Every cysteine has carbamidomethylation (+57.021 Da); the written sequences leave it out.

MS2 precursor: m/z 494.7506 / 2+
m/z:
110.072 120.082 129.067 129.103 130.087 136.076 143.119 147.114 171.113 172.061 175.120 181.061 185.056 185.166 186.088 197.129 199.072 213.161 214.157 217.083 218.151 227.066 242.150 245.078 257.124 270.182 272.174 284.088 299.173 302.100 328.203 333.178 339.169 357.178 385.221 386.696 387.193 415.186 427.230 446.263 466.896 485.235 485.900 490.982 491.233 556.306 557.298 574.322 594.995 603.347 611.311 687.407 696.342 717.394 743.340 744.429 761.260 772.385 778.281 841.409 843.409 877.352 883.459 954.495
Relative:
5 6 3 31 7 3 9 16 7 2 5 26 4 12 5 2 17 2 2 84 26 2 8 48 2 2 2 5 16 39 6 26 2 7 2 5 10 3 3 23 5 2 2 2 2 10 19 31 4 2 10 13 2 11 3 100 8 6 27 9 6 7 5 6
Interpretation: DEGLQIDAK
Chance of being right: 99%
Bonds covered: 7 of 8
Protein match: Tetratricopeptide repeat protein 4 (TTC4, O95801)
Position in protein: 175-183
Organism: Homo sapiens
Precursor neutral mass: 987.487 Da
Assigned peaks: {"y1-H2O": 129.103, "y1-NH3": 130.087, "int(GL-CO)": 143.119, "y1": 147.114, "int(GL)": 171.113, "int(LQ-CO)": 214.157, "a2": 217.083, "y2": 218.151, "b2-H2O": 227.066, "int(LQ)": 242.150, "b2": 245.078, "b3-H2O": 284.088, "int(GLQ)": 299.173, "b3": 302.100, "y3": 333.178, "int(QID)": 357.178, "b4": 415.186, "y4": 446.263, "y5-H2O": 556.306, "y5-NH3": 557.298, "y5": 574.322, "y6": 687.407, "y7": 744.429}

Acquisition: Taxon: Homo sapiens. Method used for fragmentation: HCD.